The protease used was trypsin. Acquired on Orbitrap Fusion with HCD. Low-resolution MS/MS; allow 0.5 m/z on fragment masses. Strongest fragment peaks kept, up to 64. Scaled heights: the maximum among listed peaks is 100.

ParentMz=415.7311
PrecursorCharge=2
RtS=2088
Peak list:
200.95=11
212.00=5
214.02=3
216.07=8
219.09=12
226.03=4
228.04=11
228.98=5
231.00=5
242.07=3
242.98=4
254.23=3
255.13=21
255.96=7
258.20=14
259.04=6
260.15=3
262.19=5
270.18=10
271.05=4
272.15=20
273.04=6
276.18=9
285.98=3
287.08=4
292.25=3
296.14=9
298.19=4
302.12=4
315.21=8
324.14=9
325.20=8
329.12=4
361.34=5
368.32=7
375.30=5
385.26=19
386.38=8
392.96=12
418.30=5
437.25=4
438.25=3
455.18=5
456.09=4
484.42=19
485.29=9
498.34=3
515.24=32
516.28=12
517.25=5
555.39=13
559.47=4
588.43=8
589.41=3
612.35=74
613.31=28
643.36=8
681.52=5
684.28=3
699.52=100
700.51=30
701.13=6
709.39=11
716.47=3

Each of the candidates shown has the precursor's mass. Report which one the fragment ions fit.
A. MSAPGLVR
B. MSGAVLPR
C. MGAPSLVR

Candidate B, MSGAVLPR.

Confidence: secure, 99%
Fragment matches: 219.09 b2, 254.23 y2-H2O, 255.13 y2-NH3, 258.20 b3-H2O, 272.15 y2, 276.18 b3, 329.12 b4-H2O, 385.26 y3, 484.42 y4, 555.39 y5, 612.35 y6, 613.31 y6 iso1, 681.52 y7-H2O, 699.52 y7, 700.51 y7 iso1